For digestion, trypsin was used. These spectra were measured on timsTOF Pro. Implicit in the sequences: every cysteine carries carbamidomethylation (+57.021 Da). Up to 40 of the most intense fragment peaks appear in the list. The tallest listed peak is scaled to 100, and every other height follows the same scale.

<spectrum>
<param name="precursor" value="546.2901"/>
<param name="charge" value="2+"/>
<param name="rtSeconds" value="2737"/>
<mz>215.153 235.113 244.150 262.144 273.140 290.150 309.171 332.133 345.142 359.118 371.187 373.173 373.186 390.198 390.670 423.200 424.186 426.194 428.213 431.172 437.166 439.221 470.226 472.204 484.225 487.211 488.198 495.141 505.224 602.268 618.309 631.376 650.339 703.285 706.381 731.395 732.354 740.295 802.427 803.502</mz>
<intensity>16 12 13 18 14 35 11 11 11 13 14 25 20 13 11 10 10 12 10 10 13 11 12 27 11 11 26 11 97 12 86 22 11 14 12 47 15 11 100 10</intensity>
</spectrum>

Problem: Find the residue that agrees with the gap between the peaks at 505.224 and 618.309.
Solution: The observed gap, 113.085, agrees with the residue mass of leucine or isoleucine (L/I), 113.084.

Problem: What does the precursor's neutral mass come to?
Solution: 1090.566 Da, i.e. (m/z − 1.00728) × 2.

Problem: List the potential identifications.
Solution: AAFAIIDQDK
Assignment confidence: near certain

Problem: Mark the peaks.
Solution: 390.198 is y3+ +QDK; 505.224 is y4+ +D; 618.309 is y5+ +I; 731.395 is y6+ +I; 802.427 is y7+ +A; 290.150 is b3+ +AAF; 373.173 is y3-NH3+; 487.211 is y4-H2O+; 488.198 is y4-NH3+; 359.118 is int DQD; 472.204 is int IDQD

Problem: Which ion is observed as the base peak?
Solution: Assignment for m/z 802.427: y7+, i.e. the last 7 residues (AIIDQDK), charge 1+.

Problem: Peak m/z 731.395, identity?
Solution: The ion y6+ gives the peak at m/z 731.395; it corresponds to the last 6 residues (IIDQDK), charge 1+.

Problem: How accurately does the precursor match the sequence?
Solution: The calculated m/z is 546.2902, so the error is -0.2 ppm.

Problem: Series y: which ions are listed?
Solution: y3, y4, y5, y6 and y7.